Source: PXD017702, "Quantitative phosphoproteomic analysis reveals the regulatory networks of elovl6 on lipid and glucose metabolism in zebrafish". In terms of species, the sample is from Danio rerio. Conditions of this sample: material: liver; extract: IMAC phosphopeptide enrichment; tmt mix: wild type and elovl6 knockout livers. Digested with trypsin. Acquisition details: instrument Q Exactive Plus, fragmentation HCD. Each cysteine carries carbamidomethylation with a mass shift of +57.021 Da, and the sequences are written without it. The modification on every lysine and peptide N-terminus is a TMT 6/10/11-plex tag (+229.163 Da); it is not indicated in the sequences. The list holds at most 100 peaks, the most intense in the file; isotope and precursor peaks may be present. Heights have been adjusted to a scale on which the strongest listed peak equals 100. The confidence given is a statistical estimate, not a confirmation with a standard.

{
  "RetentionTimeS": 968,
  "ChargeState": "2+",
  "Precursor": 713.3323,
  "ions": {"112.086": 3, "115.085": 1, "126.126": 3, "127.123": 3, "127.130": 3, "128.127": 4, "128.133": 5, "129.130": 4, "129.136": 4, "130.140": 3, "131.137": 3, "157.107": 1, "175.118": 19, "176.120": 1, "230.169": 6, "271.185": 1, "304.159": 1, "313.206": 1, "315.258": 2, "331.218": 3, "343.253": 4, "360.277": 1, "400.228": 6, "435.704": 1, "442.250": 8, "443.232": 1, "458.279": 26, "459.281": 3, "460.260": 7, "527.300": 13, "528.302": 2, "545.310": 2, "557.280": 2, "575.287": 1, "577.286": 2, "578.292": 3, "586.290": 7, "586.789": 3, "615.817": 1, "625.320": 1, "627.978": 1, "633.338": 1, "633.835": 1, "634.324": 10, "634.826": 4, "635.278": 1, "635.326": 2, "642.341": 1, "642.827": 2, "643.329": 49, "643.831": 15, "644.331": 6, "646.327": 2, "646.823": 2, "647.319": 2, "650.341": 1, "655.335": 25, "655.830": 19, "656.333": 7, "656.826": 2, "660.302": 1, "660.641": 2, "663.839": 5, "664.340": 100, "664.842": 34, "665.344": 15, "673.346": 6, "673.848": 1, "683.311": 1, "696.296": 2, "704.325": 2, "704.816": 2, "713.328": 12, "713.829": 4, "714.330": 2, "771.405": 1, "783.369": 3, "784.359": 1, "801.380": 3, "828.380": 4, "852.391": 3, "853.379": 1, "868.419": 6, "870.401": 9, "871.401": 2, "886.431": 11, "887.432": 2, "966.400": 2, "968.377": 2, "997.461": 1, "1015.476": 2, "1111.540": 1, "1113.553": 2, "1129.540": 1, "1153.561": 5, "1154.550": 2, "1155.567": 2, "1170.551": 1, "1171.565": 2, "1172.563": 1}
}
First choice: LDS[+79.9663]PEDERR (almost certain, 99%)
Mods: phosphorylation on S3 | Formula: C52[13C]4H94N16[15N]O24P | Theoretical neutral mass: 1424.6500 Da | Precursor error: +0.0 ppm | Matched intensity: 59% | Cleavages seen: 8 of 8 | Protein: Rho guanine nucleotide exchange factor 16 isoform X1 (arhgef16, A0A8M2BEQ4) | Position in protein: 44-52 | Species: Danio rerio | Measured neutral mass: 1424.650 Da
Assigned peaks:
* 112.09 = imm R-NH3
* 126.13 = reporter
* 127.12 = reporter
* 127.13 = reporter
* 128.13 = reporter
* 128.13 = reporter
* 129.13 = reporter
* 129.14 = reporter
* 130.14 = reporter
* 131.14 = reporter
* 157.11 = y_1-H2O
* 175.12 = y_1
* 176.12 = y_1 13C
* 230.17 = cleaved tag
* 313.21 = y_2-H2O
* 315.26 = a_1
* 331.22 = y_2
* 343.25 = b_1
* 435.70 = y_7-H3PO4^2
* 442.25 = y_3-H2O
* 443.23 = y_3-NH3
* 458.28 = b_2
* 459.28 = b_2 13C
* 460.26 = y_3
* 527.30 = b_3-H3PO4
* 528.30 = b_3-H3PO4 13C
* 557.28 = y_4-H2O
* 575.29 = y_4
* 577.29 = b_8-H3PO4^2
* 664.34 = p-H3PO4^2
* 664.84 = p-H3PO4^2 13C
* 665.34 = p-H3PO4^2 13C2
* 704.33 = y_5
* 704.82 = p-NH3^2
* 713.33 = p^2
* 713.83 = p^2 13C
* 714.33 = p^2 13C2
* 783.37 = y_6-H2O
* 784.36 = y_6-NH3
* 801.38 = y_6
* 868.42 = b_6-H3PO4
* 870.40 = y_7-H3PO4
* 871.40 = y_7-H3PO4 13C
* 966.40 = b_6
* 968.38 = y_7
* 997.46 = b_7-H3PO4
* 1153.56 = b_8-H3PO4